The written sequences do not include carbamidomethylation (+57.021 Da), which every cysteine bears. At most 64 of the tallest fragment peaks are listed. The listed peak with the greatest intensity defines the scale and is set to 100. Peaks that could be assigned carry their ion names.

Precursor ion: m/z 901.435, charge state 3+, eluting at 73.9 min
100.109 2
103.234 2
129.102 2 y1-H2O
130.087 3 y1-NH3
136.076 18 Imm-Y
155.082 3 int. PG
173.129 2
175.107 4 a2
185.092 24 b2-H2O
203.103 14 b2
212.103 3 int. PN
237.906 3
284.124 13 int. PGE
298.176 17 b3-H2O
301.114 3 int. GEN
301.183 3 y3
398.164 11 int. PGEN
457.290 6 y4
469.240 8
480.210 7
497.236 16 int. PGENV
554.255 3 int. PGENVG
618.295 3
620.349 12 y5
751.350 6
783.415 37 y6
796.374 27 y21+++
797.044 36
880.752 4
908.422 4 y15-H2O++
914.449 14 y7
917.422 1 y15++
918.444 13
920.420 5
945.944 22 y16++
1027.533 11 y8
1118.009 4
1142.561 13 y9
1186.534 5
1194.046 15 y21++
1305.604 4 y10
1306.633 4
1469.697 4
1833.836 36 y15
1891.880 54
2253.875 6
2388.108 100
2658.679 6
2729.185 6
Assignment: TTIPGENVGPGPNYYDLMYYRPGK (prob. 99%)
Calculated monoisotopic mass: 2701.2846 Da | Intensity explained: 55% | Bonds covered: 12 of 23 | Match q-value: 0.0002 | Source protein: AT18965p (bs30h03.y1, Q9VCJ6) | Residues: 181-204 | Protein's organism: Drosophila melanogaster | Observed mass: 2701.283 Da

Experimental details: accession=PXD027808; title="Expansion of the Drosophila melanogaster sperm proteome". The sample originates from Drosophila melanogaster. Recorded for this sample: strain: w1118; material: sperm from seminal vesicles; time: 7 days old; medium: cornmeal medium. Cleavage enzyme: trypsin. Spectra from Q Exactive.